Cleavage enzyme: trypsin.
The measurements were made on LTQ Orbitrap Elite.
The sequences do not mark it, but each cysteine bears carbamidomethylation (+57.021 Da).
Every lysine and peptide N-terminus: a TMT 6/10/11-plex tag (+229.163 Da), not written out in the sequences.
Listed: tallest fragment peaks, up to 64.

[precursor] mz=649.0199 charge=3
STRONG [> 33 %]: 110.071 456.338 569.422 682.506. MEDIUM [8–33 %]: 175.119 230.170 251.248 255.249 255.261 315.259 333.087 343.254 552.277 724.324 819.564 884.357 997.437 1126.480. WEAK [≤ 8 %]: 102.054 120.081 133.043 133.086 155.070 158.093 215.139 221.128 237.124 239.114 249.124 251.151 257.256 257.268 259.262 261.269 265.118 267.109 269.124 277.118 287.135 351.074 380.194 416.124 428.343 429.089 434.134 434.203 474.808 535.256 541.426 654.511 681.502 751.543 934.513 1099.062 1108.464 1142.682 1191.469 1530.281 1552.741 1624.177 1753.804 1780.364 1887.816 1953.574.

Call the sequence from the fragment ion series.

The precursor at m/z 649.0199 with charge 3+ has a neutral mass of 1944.038 Da.

The y series is read from the C-terminus and starts from water plus a proton (19.018):
y1 175.119: +156.101 = R
y ion 552.277: +377.158 = a gap, not read here
y ion 724.324: +172.047 = possibly D + G
y ion 884.357: +160.033 = C(+57.02)
y ion 997.437: +113.080 = L/I
y ion 1126.480: +129.043 = E
Whole peptide (MH+) minus the last y ion: 818.57 = a gap, not read here

b-ion ladder, read starting at the N-terminus, from a single proton (1.007):
b1 343.254: +342.247 = L/I with the terminal +229.16
b2 456.338: +113.084 = L/I
b3 569.422: +113.084 = L/I
b4 682.506: +113.084 = L/I
b5 819.564: +137.058 = H

These steps get as far as LLLLHELC{172.047}{377.158}R, leaving the gaps open. Leu and Ile weigh the same, so both are written L.

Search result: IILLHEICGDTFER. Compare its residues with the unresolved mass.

The gap of 172.047 is GD, calculated 172.048.
The gap of 377.158 is TFE, calculated 377.159.
Total: 1944.034 Da calculated, 1944.038 Da from the precursor.

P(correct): 99%
What each peak is: 569.422 = b3+, 110.071 = immonium H, 682.506 = b4+, 456.338 = b2+, 343.254 = b1+, 552.277 = y4+, 884.357 = y7+, 1126.480 = y9+, 997.437 = y8+, 230.170 = tag ion, 175.119 = y1+, 724.324 = y6+, 819.564 = b5+, 333.087 = internal CGD, 315.259 = a1+, 239.114 = internal HE-CO, 474.808 = b6++, 267.109 = internal HE, 120.081 = immonium F, 133.043 = immonium C(cam), 541.426 = a3+, 287.135 = y2-NH3+, 434.134 = internal CGDT, 428.343 = a2+, 1108.464 = y9-H2O+, 102.054 = immonium E, 654.511 = a4+, 249.124 = internal TF, 251.151 = internal LH, 535.256 = y4-NH3+, 277.118 = internal FE, 434.203 = y3-NH3+, 221.128 = internal TF-CO, 380.194 = internal LHE, 158.093 = y1-NH3+